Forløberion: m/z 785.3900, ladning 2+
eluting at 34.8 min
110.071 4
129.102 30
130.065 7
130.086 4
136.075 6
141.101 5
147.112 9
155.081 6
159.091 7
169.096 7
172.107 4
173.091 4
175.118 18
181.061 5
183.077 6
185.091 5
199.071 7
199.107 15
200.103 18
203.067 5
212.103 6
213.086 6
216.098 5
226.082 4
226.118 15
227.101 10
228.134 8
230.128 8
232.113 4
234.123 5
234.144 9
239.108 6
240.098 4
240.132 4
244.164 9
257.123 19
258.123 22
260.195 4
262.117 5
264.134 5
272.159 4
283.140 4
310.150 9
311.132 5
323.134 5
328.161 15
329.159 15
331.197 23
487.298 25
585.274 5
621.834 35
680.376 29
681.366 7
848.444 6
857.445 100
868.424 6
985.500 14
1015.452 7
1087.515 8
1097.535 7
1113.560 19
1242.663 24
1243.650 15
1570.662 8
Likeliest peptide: WAAQQQPSADGAALR (prob. 99%)
Modifications: none; Chemical formula: C67H104N22O22; Mass error: -2.6 ppm; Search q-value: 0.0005; Source protein: Tryptophan synthase beta chain-like PALP domain-containing protein (PANT1444_LOCUS5613, A0A7S0E966); Location: 161-175; Protein's organism: Phaeocystis antarctica; Precursor neutral mass: 1568.765 Da
Explained peaks:
159.091,immonium W
175.118,y1
200.103,internal GAA
230.128,a2
258.123,b2
328.161,internal AQQ
329.159,b3
487.298,y5
585.274,b5
857.445,y9
985.500,y10
1113.560,y11

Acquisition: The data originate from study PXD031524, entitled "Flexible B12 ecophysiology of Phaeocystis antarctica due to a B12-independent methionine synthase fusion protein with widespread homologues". The sample was prepared from Phaeocystis antarctica. Proteolysis was carried out with trypsin. Instrument used: Q Exactive.